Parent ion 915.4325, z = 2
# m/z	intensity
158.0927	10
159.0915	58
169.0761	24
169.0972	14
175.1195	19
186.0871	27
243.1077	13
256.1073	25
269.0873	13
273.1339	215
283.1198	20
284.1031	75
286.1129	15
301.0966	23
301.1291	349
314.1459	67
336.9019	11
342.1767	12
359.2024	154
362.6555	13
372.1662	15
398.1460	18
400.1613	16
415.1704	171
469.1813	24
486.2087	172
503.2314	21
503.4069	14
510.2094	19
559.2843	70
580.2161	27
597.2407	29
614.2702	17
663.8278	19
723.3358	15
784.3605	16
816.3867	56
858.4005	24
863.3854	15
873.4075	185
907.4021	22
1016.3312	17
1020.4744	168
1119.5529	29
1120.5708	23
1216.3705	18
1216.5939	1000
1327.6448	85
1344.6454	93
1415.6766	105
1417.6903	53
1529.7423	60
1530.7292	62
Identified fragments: 175.1195 = y1 +R | 359.2024 = y3 +PS | 559.2843 = y5 +AE | 816.3867 = y8 +GAE | 873.4075 = y9 +G | 1020.4744 = y10 +F | 1119.5529 = y11 +V | 1216.5939 = y12 +P | 1344.6454 = y13 +Q | 1415.6766 = y14 +A | 1529.7423 = y15 +N | 858.4005 = y16 2+ +W | 301.1291 = b2 +NW | 415.1704 = b3 +N | 486.2087 = b4 +A | 614.2702 = b5 +Q | 158.0927 = y1-NH3 | 342.1767 = y3-NH3 | 1327.6448 = y13-NH3 | 663.8278 = y13-H2O 2+ | 283.1198 = b2-H2O | 284.1031 = b2-NH3 | 398.1460 = b3-NH3 | 469.1813 = b4-NH3 | 597.2407 = b5-NH3 | 273.1339 = a2 | 186.0871 = internal NA | 314.1459 = internal NAQ | 372.1662 = internal WNA | 159.0915 = imm W
Rank 1: NWNAQPVFGGAEAEPSR
Conf.: 99%
PTMs: none | Molecular formula: C80H116N24O26 | Calculated mass: 1828.8493 Da | Share of listed intensity explained: 87% | Backbone bonds with an ion: 12 of 16 | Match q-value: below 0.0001 | Observed mass: 1828.850 Da

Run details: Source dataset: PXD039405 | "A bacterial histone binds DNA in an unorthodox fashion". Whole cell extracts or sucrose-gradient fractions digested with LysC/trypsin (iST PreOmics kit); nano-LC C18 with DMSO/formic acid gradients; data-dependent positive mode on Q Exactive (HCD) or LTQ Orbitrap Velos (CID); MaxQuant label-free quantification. The sample: organism: Bdellovibrio bacteriovorus; material: cells; extract: whole cell extract; method: Q Exactive, HCD, 120 min gradient. Protease: trypsin. How were the ions fragmented? By HCD.